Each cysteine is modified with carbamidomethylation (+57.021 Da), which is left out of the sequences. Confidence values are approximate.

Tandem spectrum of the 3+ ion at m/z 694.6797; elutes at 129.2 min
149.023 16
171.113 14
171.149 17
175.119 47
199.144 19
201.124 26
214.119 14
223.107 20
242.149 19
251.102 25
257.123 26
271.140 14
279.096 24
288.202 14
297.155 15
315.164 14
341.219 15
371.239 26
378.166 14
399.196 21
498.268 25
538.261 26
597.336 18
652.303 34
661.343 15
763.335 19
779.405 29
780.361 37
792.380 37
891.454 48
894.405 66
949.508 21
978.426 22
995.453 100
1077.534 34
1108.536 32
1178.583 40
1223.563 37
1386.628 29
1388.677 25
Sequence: GAQAAVVVYDITNQNSFER (firm, 99%)
Chemical formula: C90H140N26O31; Calculated monoisotopic mass: 2081.0178 Da; Intensity explained: 64%; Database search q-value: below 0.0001
Peak annotations:
| m/z | ion |
|---|---|
| 171.113 | internal AV |
| 171.149 | internal VV-CO |
| 175.119 | y1 |
| 199.144 | internal VV |
| 242.149 | internal AAV |
| 251.102 | internal YD-CO |
| 257.123 | b3 |
| 271.140 | internal AQA |
| 279.096 | internal YD |
| 341.219 | internal AAVV |
| 378.166 | internal VYD |
| 399.196 | b5 |
| 498.268 | b6 |
| 538.261 | y4 |
| 597.336 | b7 |
| 652.303 | y5 |
| 763.335 | y6-NH3 |
| 780.361 | y6 |
| 894.405 | y7 |
| 978.426 | y8-NH3 |
| 995.453 | y8 |
| 1108.536 | y9 |
| 1223.563 | y10 |
| 1386.628 | y11 |

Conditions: Source organism: Schistosoma mansoni. Adult worms perfused from mice at 45 days, fixed in RNAlater, microdissected; sonicated, RapiGest denaturation, reduction/alkylation, trypsin digestion; nano-LC-MS/MS DDA on Q Exactive HF, Orbitrap Fusion (CID/HCD) or Q Exactive (geLC). Experimental condition: material: male posterior third (back end); time: adult, 45 days after mouse infection; sex: male. Cleavage enzyme: trypsin.